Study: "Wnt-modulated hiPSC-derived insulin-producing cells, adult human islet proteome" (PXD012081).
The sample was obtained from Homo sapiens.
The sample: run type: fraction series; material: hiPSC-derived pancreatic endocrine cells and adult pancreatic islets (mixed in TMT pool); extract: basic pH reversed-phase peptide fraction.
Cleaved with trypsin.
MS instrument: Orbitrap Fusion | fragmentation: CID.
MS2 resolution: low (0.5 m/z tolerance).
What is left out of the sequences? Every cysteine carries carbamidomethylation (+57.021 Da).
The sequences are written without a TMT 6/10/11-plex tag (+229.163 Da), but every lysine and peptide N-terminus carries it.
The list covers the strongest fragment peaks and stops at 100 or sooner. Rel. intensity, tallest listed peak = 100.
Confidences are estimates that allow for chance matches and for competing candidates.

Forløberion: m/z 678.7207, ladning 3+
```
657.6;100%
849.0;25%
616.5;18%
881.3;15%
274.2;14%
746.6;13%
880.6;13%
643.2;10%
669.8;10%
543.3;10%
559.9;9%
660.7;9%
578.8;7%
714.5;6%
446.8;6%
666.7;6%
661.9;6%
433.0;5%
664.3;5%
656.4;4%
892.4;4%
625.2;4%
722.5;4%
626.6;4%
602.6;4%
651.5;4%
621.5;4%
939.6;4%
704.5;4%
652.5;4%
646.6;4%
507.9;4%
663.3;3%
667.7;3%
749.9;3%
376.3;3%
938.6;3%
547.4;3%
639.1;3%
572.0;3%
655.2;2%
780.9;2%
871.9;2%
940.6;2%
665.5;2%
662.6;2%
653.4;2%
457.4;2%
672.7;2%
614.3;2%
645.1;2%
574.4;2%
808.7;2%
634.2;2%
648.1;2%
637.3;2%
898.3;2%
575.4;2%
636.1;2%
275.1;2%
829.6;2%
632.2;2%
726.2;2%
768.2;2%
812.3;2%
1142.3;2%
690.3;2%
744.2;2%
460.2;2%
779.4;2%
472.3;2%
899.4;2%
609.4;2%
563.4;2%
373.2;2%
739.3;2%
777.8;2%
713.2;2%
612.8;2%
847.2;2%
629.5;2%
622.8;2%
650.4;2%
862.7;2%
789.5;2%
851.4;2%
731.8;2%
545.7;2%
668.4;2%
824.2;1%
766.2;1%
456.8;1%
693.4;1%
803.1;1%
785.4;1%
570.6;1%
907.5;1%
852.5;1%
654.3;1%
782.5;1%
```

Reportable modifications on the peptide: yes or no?
The answer is yes: oxidation on M9.

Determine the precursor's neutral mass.
Computed: 2033.140 Da. Method: (m/z − 1.00728) × 3.

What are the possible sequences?
1) KTGFPEIIM[Oxidation]PGDVR, good

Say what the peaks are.
y2 274.2 | b4^2 446.8 | y5 543.3 | b6^2 559.9 | y10^2 572.0 | b7^2 616.5 | b9^2 746.6 | b12^2 881.3 | b4 892.4

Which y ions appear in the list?
y2, y5 and y10.

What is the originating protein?
Dedicator of cytokinesis protein 1 (DOCK1, Q14185), residues 412 to 425.